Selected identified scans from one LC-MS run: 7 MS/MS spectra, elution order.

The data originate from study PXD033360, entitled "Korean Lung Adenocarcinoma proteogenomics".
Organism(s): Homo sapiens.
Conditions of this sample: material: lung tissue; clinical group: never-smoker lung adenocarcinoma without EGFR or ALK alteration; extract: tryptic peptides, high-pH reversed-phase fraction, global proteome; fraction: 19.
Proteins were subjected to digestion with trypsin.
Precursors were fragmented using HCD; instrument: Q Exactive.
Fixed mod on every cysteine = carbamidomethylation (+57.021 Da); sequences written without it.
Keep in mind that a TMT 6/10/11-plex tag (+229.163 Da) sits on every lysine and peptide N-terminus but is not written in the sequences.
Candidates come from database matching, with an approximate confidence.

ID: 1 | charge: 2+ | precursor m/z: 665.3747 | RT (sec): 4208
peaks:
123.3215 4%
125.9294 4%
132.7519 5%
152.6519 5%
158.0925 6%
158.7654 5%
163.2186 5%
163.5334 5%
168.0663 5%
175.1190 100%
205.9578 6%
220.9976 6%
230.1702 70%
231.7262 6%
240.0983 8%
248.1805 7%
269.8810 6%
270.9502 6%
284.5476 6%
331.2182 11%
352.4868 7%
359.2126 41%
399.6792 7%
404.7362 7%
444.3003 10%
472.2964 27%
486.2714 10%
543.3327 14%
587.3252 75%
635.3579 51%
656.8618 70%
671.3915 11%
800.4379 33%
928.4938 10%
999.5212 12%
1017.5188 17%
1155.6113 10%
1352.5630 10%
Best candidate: ELAQEQARR
Confidence: firm, 99%
Could also be: none
Modified residues: only the fixed ones
Mass error: -1.1 ppm
Cleavages seen: 8 of 8
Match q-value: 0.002
Neutral mass: 1328.735 Da
What each peak is: 175.1190 -> y1; 331.2182 -> y2; 486.2714 -> y8 2+; 359.2126 -> b1; 472.2964 -> b2; 543.3327 -> b3; 671.3915 -> b4; 800.4379 -> b5; 928.4938 -> b6; 999.5212 -> b7; 158.0925 -> y1-NH3; 444.3003 -> a2; 656.8618 -> p-NH3 2+; 230.1702 -> whole tag

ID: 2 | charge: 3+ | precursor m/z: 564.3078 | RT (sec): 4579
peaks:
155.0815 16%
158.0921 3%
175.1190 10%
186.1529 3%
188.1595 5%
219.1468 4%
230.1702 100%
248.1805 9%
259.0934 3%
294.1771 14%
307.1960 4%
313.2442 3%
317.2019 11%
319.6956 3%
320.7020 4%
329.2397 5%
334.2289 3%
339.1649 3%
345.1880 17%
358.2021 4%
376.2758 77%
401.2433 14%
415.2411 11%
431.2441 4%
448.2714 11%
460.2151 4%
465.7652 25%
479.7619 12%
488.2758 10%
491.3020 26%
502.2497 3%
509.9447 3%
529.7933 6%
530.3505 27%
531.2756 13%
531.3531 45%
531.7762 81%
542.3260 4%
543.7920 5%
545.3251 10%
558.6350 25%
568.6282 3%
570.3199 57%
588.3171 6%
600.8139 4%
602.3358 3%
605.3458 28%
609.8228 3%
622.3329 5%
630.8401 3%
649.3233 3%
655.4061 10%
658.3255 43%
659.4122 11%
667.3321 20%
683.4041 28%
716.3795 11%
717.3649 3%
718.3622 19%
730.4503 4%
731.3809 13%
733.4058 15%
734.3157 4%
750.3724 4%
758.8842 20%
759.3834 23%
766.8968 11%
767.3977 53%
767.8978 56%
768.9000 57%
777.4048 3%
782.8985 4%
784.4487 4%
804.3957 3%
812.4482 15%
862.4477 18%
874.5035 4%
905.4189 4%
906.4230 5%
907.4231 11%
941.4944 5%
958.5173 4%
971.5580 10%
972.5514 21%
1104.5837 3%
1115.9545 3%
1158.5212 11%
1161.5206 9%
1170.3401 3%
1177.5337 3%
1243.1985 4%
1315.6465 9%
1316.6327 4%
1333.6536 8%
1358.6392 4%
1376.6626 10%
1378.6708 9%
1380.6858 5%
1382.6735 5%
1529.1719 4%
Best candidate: SNRIEEQNDK
Confidence: firm, 99%
Could also be: none
Modified residues: only the fixed ones
Mass error: -2.1 ppm
Cleavages seen: 8 of 9
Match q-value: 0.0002
Neutral mass: 1689.902 Da
What each peak is: 376.2758 -> y1; 491.3020 -> y2; 605.3458 -> y3; 733.4058 -> y4; 862.4477 -> y5; 1104.5837 -> y7; 630.8401 -> y8 2+; 317.2019 -> b1; 431.2441 -> b2; 294.1771 -> b3 2+; 415.2411 -> b5 2+; 958.5173 -> b6; 479.7619 -> b6 2+; 543.7920 -> b7 2+; 600.8139 -> b8 2+; 1315.6465 -> b9; 658.3255 -> b9 2+; 588.3171 -> y3-NH3; 716.3795 -> y4-NH3; 358.2021 -> y4-H2O 2+; 622.3329 -> y8-NH3 2+; 570.3199 -> b3-NH3; 683.4041 -> b4-NH3; 812.4482 -> b5-NH3; 941.4944 -> b6-NH3; 649.3233 -> b9-H2O 2+; 558.6350 -> p-NH3 3+; 230.1702 -> whole tag

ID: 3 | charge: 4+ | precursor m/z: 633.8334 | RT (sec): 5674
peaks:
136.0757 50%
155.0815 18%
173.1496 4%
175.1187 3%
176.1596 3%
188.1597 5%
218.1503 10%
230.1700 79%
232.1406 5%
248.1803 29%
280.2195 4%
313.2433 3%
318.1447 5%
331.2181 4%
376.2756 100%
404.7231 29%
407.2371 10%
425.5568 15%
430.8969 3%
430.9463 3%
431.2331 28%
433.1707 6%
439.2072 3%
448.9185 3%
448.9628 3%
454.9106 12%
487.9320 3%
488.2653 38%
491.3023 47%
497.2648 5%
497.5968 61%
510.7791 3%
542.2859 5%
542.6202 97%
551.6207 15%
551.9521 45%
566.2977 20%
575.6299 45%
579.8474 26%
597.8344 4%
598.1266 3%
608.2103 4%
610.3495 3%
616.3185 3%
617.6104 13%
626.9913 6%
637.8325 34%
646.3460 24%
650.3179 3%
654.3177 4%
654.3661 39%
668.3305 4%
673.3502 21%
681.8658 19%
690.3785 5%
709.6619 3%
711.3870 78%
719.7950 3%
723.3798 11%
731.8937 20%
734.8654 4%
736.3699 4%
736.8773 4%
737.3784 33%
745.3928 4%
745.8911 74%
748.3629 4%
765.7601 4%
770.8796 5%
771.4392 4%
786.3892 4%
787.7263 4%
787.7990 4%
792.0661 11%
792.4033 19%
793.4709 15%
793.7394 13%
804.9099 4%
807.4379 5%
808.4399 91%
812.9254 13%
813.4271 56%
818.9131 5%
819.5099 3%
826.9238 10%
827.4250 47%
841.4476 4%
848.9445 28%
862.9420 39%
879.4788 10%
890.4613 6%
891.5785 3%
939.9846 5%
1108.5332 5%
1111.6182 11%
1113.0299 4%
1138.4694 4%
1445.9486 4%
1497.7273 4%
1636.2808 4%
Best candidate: KGSCERDAQYAPGYDK
Confidence: firm, 99%
Could also be: none
Modified residues: only the fixed ones
Mass error: -0.1 ppm
Cleavages seen: 10 of 15
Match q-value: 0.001
Neutral mass: 2531.304 Da
What each peak is: 376.2756 -> y1; 491.3023 -> y2; 654.3661 -> y3; 711.3870 -> y4; 808.4399 -> y5; 404.7231 -> y5 2+; 879.4788 -> y6; 510.7791 -> b5 2+; 646.3460 -> b7 2+; 431.2331 -> b7 3+; 681.8658 -> b8 2+; 454.9106 -> b8 3+; 745.8911 -> b9 2+; 497.5968 -> b9 3+; 827.4250 -> b10 2+; 551.9521 -> b10 3+; 862.9420 -> b11 2+; 575.6299 -> b11 3+; 939.9846 -> b13 2+; 626.9913 -> b13 3+; 637.8325 -> b7-NH3 2+; 673.3502 -> b8-NH3 2+; 737.3784 -> b9-NH3 2+; 818.9131 -> b10-NH3 2+; 155.0815 -> int. PG; 318.1447 -> int. PGY; 433.1707 -> int. PGYD; 136.0757 -> imm(Y); 230.1700 -> whole tag

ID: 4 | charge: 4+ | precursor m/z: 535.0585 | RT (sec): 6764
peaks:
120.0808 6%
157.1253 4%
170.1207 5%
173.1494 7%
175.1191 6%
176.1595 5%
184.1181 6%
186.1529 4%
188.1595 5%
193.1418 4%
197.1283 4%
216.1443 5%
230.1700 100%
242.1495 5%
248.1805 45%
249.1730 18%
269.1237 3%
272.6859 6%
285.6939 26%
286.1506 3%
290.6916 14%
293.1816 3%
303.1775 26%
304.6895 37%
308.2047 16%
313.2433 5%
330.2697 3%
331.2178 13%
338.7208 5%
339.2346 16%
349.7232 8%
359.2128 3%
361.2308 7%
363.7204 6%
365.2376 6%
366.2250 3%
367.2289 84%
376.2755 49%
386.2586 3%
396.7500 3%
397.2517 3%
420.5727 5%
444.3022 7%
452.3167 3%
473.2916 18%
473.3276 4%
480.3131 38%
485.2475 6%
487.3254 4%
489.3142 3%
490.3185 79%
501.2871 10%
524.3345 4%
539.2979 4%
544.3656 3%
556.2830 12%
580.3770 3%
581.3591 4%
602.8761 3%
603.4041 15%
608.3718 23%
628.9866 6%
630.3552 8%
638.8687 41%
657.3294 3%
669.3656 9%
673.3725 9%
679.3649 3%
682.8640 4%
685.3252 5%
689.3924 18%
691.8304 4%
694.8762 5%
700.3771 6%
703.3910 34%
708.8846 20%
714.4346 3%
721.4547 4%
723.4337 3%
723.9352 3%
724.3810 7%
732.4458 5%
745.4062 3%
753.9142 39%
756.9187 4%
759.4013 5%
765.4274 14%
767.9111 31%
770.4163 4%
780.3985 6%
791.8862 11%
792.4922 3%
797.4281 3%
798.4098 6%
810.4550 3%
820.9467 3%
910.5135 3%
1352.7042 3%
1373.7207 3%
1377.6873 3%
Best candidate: HLQLAVRNDEELNK
Confidence: firm, 99%
Could also be: none
Modified residues: only the fixed ones
Mass error: -0.4 ppm
Cleavages seen: 12 of 13
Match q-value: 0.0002
Neutral mass: 2136.205 Da
What each peak is: 376.2755 -> y1; 490.3185 -> y2; 603.4041 -> y3; 732.4458 -> y4; 673.3725 -> y9 2+; 708.8846 -> y10 2+; 765.4274 -> y11 2+; 367.2289 -> b1; 184.1181 -> b1 2+; 480.3131 -> b2; 608.3718 -> b3; 304.6895 -> b3 2+; 721.4547 -> b4; 361.2308 -> b4 2+; 792.4922 -> b5; 396.7500 -> b5 2+; 524.3345 -> b7 2+; 581.3591 -> b8 2+; 638.8687 -> b9 2+; 703.3910 -> b10 2+; 767.9111 -> b11 2+; 473.2916 -> y2-NH3; 714.4346 -> y4-H2O; 700.3771 -> y10-NH3 2+; 756.9187 -> y11-NH3 2+; 820.9467 -> y12-NH3 2+; 630.3552 -> b9-NH3 2+; 694.8762 -> b10-NH3 2+; 759.4013 -> b11-NH3 2+; 339.2346 -> a1; 452.3167 -> a2; 580.3770 -> a3; 242.1495 -> int. LQ; 485.2475 -> int. VRND; 230.1700 -> whole tag

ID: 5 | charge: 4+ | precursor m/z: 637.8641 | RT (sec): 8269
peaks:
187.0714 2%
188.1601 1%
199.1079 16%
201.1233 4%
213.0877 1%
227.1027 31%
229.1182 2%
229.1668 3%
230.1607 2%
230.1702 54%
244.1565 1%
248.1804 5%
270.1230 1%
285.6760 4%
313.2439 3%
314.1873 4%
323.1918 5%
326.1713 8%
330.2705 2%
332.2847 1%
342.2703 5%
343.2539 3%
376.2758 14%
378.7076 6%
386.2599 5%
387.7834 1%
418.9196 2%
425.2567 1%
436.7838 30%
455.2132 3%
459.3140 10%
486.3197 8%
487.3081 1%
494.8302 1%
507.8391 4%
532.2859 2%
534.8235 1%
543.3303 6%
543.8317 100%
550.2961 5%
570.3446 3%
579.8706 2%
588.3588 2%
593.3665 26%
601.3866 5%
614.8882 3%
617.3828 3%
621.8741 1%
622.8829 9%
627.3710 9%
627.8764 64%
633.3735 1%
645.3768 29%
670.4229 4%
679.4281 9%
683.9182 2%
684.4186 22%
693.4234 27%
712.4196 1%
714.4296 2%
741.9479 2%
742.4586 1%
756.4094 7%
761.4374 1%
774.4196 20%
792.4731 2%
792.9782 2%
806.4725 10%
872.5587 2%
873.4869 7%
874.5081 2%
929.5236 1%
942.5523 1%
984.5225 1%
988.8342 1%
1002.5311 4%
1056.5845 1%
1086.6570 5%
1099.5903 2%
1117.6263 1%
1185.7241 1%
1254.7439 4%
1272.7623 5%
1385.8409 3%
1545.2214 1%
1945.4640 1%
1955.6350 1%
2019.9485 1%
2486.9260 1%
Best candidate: LKGDVDVSLPEVEGEM[+15.9949]K
Confidence: good, 90%
Could also be: none
Modified residues: oxidation on M16
Mass error: +7.8 ppm
Cleavages seen: 10 of 16
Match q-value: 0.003
Neutral mass: 2547.427 Da
What each peak is: 376.2758 -> y1; 343.2539 -> b1; 872.5587 -> b4; 436.7838 -> b4 2+; 486.3197 -> b5 2+; 1086.6570 -> b6; 543.8317 -> b6 2+; 1185.7241 -> b7; 593.3665 -> b7 2+; 1272.7623 -> b8; 1385.8409 -> b9; 693.4234 -> b9 2+; 741.9479 -> b10 2+; 806.4725 -> b11 2+; 459.3140 -> y2-CH4SO; 588.3588 -> y3-CH4SO; 645.3768 -> y4-CH4SO; 774.4196 -> y5-CH4SO; 873.4869 -> y6-CH4SO; 1002.5311 -> y7-CH4SO; 1099.5903 -> y8-CH4SO; 534.8235 -> b6-H2O 2+; 1254.7439 -> b8-H2O; 627.8764 -> b8-H2O 2+; 684.4186 -> b9-H2O 2+; 187.0714 -> int. EG; 199.1079 -> int. PE-CO; 201.1233 -> int. SL; 227.1027 -> int. PE; 229.1182 -> int. EV; 326.1713 -> int. PEV; 455.2132 -> int. PEVE; 230.1702 -> whole tag

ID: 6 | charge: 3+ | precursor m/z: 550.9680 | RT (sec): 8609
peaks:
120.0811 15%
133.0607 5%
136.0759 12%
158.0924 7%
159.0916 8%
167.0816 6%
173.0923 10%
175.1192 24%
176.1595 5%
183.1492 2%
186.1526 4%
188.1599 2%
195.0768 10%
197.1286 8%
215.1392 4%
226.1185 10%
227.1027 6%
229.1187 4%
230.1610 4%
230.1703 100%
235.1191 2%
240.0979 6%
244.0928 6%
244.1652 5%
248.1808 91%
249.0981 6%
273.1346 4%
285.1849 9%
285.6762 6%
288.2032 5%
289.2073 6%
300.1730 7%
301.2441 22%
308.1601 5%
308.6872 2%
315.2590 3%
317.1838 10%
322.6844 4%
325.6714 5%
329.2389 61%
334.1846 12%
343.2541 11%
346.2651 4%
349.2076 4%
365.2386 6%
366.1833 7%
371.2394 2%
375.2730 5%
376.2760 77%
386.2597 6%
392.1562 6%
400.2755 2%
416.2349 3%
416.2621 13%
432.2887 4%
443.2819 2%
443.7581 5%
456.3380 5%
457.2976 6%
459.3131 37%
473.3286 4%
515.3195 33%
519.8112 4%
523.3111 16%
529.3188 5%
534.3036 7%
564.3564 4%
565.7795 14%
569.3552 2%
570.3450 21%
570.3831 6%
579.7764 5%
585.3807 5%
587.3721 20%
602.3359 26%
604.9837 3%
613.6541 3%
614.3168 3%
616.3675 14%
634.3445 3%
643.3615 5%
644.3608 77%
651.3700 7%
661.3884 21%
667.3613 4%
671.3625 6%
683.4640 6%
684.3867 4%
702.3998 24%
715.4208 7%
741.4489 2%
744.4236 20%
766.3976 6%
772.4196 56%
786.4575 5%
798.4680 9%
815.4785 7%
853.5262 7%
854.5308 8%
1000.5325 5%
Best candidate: VWEQIDQM[+15.9949]K
Confidence: firm, 99%
Could also be: none
Modified residues: oxidation on M8
Mass error: -1.9 ppm
Cleavages seen: 8 of 8
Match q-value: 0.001
Neutral mass: 1649.882 Da
What each peak is: 376.2760 -> y1; 523.3111 -> y2; 651.3700 -> y3; 766.3976 -> y4; 329.2389 -> b1; 515.3195 -> b2; 644.3608 -> b3; 772.4196 -> b4; 1000.5325 -> b6; 459.3131 -> y2-CH4SO; 587.3721 -> y3-CH4SO; 634.3445 -> y3-NH3; 702.3998 -> y4-CH4SO; 815.4785 -> y5-CH4SO; 301.2441 -> a1; 616.3675 -> a3; 744.4236 -> a4; 159.0916 -> imm(W); 230.1703 -> whole tag

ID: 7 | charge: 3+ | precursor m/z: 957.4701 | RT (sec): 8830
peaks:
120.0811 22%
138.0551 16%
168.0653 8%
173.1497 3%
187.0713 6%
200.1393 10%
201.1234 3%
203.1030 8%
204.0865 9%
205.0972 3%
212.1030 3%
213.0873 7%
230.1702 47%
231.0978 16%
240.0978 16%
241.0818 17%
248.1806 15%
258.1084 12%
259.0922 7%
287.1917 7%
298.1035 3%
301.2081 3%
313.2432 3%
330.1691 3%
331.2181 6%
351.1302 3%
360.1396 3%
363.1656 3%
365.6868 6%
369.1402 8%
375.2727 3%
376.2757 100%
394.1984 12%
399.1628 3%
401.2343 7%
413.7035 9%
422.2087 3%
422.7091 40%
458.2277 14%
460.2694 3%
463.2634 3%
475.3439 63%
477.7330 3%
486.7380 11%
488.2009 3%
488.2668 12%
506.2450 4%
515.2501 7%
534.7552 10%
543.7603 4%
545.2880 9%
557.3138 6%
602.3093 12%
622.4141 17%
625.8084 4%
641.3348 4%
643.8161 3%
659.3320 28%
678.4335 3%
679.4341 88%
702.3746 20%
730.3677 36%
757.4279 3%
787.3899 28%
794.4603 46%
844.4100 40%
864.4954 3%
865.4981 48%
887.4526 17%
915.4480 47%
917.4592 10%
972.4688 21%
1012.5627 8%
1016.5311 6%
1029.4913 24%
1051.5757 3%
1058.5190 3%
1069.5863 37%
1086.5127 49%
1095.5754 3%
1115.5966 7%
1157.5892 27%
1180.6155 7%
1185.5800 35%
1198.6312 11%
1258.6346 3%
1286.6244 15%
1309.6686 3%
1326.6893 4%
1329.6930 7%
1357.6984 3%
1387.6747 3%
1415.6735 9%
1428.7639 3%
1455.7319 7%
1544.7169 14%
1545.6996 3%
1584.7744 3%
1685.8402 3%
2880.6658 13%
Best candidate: GGGSGGGAGGAGGGVTEEQEGFADGFVK
Confidence: firm, 99%
Could also be: none
Modified residues: only the fixed ones
Mass error: +0.0 ppm
Cleavages seen: 26 of 27
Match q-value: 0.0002
Neutral mass: 2869.388 Da
What each peak is: 376.2757 -> y1; 475.3439 -> y2; 622.4141 -> y3; 679.4341 -> y4; 794.4603 -> y5; 865.4981 -> y6; 1012.5627 -> y7; 1069.5863 -> y8; 1198.6312 -> y9; 1326.6893 -> y10; 1455.7319 -> y11; 1584.7744 -> y12; 287.1917 -> b1; 401.2343 -> b3; 488.2668 -> b4; 545.2880 -> b5; 602.3093 -> b6; 659.3320 -> b7; 730.3677 -> b8; 787.3899 -> b9; 844.4100 -> b10; 915.4480 -> b11; 972.4688 -> b12; 1029.4913 -> b13; 1086.5127 -> b14; 1185.5800 -> b15; 1286.6244 -> b16; 1415.6735 -> b17; 1544.7169 -> b18; 1051.5757 -> y8-H2O; 1180.6155 -> y9-H2O; 1309.6686 -> y10-NH3; 460.2694 -> a4; 702.3746 -> a8; 887.4526 -> a11; 1058.5190 -> a14; 1157.5892 -> a15; 1258.6346 -> a16; 1387.6747 -> a17; 187.0713 -> int. EG; 201.1234 -> int. VT; 203.1030 -> int. TE-CO; 205.0972 -> int. GF; 213.0873 -> int. TE-H2O; 231.0978 -> int. TE; 240.0978 -> int. EQ-H2O; 241.0818 -> int. EE-H2O; 258.1084 -> int. EQ; 259.0922 -> int. EE; 360.1396 -> int. TEE; 488.2009 -> int. TEEQ; 120.0811 -> imm(F); 230.1702 -> whole tag